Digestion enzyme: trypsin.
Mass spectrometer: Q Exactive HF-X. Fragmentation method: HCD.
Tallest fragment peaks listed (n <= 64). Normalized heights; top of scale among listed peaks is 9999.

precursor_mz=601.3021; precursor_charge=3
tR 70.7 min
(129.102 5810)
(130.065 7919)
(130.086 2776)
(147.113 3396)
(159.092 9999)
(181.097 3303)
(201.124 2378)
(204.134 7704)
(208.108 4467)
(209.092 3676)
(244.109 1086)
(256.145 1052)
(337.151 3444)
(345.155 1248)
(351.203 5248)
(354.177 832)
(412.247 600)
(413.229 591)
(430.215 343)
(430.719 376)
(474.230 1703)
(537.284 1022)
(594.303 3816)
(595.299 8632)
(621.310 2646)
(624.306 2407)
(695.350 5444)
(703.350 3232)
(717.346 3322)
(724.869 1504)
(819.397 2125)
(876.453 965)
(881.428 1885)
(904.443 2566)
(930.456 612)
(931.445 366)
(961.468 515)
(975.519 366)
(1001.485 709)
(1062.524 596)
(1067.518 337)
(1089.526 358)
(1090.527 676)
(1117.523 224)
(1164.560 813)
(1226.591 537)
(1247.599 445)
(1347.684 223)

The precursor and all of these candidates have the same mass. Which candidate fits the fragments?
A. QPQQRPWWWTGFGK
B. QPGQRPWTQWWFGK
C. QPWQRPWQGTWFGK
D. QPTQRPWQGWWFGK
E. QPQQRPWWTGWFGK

Option E: QPQQRPWWTGWFGK. b and y ions matched to peaks: 9 for A, 4 for B, 6 for C, 5 for D and 11 for E.

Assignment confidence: 0.99
Fragment ions: 159.09 -> imm W, 595.30 -> precursor-H2O^3, 204.13 -> y2, 129.10 -> y1-H2O, 695.35 -> y6, 351.20 -> y3, 208.11 -> b2-H2O, 594.30 -> y5, 209.09 -> b2-NH3, 337.15 -> b3-NH3, 147.11 -> y1, 717.35 -> b11-H2O^2, 130.09 -> y1-NH3, 621.31 -> b5-NH3, 904.44 -> b7-NH3, 624.31 -> b10-H2O^2, 819.40 -> b13-H2O^2, 881.43 -> y7, 724.87 -> y11^2, 345.16 -> int. WTG, 244.11 -> int. GW, 537.28 -> y4, 354.18 -> b3, 1164.56 -> y9, 1090.53 -> b8-NH3, 413.23 -> int. QQR, 1247.60 -> b10-H2O, 1089.53 -> b8-H2O, 1067.52 -> y8